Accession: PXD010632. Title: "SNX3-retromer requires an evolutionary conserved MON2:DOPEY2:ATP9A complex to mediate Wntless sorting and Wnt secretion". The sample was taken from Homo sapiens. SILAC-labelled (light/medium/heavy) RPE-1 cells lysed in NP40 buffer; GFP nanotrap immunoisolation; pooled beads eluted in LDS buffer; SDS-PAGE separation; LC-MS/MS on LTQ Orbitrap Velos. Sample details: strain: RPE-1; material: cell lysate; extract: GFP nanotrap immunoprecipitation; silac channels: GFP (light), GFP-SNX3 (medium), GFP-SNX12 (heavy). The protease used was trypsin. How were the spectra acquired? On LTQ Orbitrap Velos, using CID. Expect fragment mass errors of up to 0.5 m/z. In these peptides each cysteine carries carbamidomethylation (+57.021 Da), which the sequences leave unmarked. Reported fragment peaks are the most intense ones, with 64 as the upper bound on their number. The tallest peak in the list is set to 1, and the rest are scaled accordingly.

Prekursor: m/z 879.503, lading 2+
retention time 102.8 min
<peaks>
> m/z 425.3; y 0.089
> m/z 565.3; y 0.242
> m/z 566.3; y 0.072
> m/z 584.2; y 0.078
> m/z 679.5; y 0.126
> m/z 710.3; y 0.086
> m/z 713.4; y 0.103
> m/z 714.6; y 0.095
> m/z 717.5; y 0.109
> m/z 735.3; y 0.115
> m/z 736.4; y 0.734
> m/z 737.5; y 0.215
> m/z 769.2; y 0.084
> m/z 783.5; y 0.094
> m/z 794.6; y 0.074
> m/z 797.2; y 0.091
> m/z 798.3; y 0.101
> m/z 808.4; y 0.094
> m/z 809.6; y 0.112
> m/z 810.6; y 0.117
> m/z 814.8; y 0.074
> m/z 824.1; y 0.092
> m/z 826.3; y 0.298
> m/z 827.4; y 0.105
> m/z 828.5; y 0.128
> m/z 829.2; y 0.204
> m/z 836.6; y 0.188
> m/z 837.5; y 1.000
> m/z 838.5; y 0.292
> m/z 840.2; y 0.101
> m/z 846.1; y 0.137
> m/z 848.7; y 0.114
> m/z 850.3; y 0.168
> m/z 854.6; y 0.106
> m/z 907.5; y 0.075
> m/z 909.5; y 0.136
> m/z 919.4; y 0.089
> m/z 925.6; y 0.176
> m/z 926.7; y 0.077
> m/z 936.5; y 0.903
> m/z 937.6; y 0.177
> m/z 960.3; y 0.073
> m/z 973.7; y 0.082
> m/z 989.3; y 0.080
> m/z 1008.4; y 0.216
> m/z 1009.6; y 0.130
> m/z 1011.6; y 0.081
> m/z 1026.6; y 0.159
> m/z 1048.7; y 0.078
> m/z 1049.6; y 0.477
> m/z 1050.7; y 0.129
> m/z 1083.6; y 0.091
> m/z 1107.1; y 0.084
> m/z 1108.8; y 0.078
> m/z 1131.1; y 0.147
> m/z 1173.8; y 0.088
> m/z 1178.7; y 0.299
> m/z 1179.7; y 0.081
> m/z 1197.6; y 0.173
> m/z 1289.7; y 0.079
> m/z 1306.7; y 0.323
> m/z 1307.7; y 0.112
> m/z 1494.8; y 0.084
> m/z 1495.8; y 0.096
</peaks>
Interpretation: VDQIQEIVTGNPTVIK[Label:2H(4)]
Probability: 85%
Modifications: a SILAC label on K16
Explained intensity: 17%
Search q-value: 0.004
Protein's organism: Homo sapiens
Neutral mass: 1756.991 Da
Stretches of unproven order: V1-Q5, P12-V14, I15-K16
Fragment matches:
584.2  b5
713.4  b6
798.3  a7
808.4  b7-H2O
809.6  b7-NH3
826.3  b7
827.4  b7 13C
907.5  b8-H2O
925.6  b8
926.7  b8 13C
1026.6  b9
1083.6  b10
1197.6  b11
1494.8  b14
1495.8  b14 13C